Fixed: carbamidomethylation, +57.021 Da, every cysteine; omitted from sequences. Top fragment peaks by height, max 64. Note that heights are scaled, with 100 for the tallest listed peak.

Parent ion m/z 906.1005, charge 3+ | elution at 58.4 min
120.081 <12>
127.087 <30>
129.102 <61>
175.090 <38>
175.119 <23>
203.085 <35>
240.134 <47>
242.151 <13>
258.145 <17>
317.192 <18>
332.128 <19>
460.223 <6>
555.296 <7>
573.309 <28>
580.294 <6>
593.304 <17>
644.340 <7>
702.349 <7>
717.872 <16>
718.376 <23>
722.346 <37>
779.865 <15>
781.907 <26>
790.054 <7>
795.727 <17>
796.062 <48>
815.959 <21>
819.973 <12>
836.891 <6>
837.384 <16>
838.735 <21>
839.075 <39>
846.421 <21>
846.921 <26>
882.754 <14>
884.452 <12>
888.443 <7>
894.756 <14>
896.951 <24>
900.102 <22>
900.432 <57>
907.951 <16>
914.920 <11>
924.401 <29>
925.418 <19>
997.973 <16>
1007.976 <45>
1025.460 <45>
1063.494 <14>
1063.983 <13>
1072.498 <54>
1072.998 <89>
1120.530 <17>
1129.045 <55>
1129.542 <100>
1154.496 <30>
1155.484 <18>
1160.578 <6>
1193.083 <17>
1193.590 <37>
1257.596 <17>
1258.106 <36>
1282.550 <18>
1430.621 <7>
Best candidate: AMEKLESVRDKFQETSDEFEAAR, 0.99
Molecular formula: C115H182N32O42S | Mass error: -0.5 ppm | Cleavages seen: 18 of 22 | Protein's organism: Homo sapiens | Measured neutral mass: 2715.280 Da | Residues the ladder does not order: A1-M2, S7-V8, F19-E20
Fragment ions:
120.081 <12> [imm. F]
127.087 <30> [?]
129.102 <61> [?]
175.090 <38> [a2]
175.119 <23> [y1]
203.085 <35> [b2]
240.134 <47> [internal EK-18]
242.151 <13> [?]
258.145 <17> [internal EK]
317.192 <18> [y3]
332.128 <19> [b3]
460.223 <6> [b4]
555.296 <7> [b5-18]
573.309 <28> [b5]
580.294 <6> [b10^2+]
593.304 <17> [y5]
644.340 <7> [b11^2+]
702.349 <7> [b6]
717.872 <16> [b12^2+]
718.376 <23> [b12^2+ iso1]
722.346 <37> [y6]
779.865 <15> [?]
781.907 <26> [b13^2+]
790.054 <7> [?]
795.727 <17> [y20^3+]
796.062 <48> [y20^3+ iso1]
815.959 <21> [?]
819.973 <12> [?]
836.891 <6> [y14^2+]
837.384 <16> [y7]
838.735 <21> [?]
839.075 <39> [?]
846.421 <21> [b14^2+]
846.921 <26> [b14^2+ iso1]
882.754 <14> [?]
884.452 <12> [?]
888.443 <7> [b8]
894.756 <14> [?]
896.951 <24> [b15^2+]
900.102 <22> [precursor-18^3+]
900.432 <57> [precursor-17^3+]
907.951 <16> [?]
914.920 <11> [y15^2+]
924.401 <29> [y8]
925.418 <19> [?]
997.973 <16> [b17^2+]
1007.976 <45> [y17^2+]
1025.460 <45> [y9]
1063.494 <14> [y18-18^2+]
1063.983 <13> [y18-17^2+]
1072.498 <54> [y18^2+]
1072.998 <89> [y18^2+ iso1]
1120.530 <17> [y19-17^2+]
1129.045 <55> [y19^2+]
1129.542 <100> [y19^2+ iso1]
1154.496 <30> [y10]
1155.484 <18> [?]
1160.578 <6> [?]
1193.083 <17> [y20^2+]
1193.590 <37> [y20^2+ iso1]
1257.596 <17> [y21^2+]
1258.106 <36> [y21^2+ iso1]
1282.550 <18> [y11]
1430.621 <7> [?]

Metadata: Sample species: Homo sapiens. enzyme=trypsin. For these spectra the fragmentation method was HCD.